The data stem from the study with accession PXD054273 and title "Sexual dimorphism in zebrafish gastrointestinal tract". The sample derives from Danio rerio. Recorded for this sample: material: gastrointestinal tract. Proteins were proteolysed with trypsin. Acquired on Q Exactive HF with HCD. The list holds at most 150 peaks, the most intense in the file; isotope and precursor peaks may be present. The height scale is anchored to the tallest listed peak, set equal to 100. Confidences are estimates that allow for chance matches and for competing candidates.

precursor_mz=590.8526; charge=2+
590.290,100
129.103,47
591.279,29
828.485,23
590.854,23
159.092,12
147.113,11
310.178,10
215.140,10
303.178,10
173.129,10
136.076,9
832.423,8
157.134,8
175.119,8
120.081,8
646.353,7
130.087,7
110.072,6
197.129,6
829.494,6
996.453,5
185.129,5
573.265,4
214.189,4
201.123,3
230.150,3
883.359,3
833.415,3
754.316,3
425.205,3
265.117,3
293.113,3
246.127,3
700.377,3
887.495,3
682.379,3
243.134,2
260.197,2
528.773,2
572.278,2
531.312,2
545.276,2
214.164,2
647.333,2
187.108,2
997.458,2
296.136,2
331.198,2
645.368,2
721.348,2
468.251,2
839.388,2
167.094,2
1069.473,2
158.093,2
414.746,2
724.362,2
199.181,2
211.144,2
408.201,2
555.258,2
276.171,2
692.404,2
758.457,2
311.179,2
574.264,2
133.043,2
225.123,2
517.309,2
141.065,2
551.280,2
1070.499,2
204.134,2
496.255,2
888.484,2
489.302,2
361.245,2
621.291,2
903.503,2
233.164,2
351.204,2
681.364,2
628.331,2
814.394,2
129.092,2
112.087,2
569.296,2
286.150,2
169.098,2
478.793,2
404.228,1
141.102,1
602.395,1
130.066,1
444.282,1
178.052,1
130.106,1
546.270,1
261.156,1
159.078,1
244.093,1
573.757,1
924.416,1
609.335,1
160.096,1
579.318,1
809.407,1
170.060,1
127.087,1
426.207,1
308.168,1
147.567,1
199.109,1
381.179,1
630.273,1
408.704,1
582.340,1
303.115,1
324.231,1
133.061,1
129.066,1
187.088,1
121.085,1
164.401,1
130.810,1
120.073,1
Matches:
- [-17.0265]-QIKPEIQTLK (99%)
Mods: cyclisation to pyroglutamate on the N-terminus
Chemical formula: C54H93N13O16
Calculated monoisotopic mass: 1179.6863 Da
Error: +3.7 ppm
Matched intensity: 25%
Bonds covered: 7 of 9
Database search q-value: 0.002
Source protein: Proteasome activator complex subunit 1 (psme1, Q9PTH5)
Species: Danio rerio
Neutral mass: 1179.691 Da
Residues the ladder does not order: Q1-I2, P4-E5
Peak assignments: 147.113 y(1), 260.197 y(2), 361.245 y(3), 489.302 y(4), 602.395 y(5), 828.485 y(7), 414.746 y(7)++, 478.793 y(8)++, 225.123 b(2), 579.318 b(5), 692.404 b(6), 129.103 y(1)-H2O, 130.087 y(1)-NH3, 903.503 b(8)-H2O, 197.129 a(2), 582.340 parent-NH3++, 590.854 parent++, 130.106 y(1)-H2O isotope, 829.494 y(7) isotope